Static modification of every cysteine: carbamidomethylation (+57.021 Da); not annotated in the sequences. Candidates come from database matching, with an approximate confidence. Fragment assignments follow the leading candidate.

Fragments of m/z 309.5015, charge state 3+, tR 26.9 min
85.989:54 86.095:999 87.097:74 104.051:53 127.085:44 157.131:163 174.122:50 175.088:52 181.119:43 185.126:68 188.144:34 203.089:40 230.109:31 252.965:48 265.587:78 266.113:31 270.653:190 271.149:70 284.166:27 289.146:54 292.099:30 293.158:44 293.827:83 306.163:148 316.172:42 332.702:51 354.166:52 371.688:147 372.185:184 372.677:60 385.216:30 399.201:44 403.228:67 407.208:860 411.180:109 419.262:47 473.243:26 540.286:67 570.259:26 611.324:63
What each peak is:
imm L/I	86.095
y7(2+)	407.208
y4(2+)	270.653
a2	157.131
y5(2+)	306.163
y6(2+)	371.688
internal-AMAH	411.180
imm L/I M+1	87.097
b2	185.126
y4	540.286
y3	403.228
y5	611.324
imm M	104.051
b3	316.172
y3-H2O	385.216
First choice: LAMAHLDR (0.99)
Chemical formula: C39H67N13O11S | Bonds covered: 5 of 7 | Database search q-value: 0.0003 | Observed mass: 925.483 Da | Order taken from the database: L6-R8

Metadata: Taxon: Morus alba. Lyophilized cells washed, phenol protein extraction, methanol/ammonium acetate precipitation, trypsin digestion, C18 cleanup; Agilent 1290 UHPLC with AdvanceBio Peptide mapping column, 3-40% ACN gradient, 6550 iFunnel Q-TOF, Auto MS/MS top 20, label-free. Conditions of this sample: material: suspension culture cells; extract: total protein, phenol extraction, tryptic digest; treatment: control (unelicited); time: 72 h. Enzyme: trypsin. Fragmentation: CID; instrument: 6550 iFunnel Q-TOF LC/MS.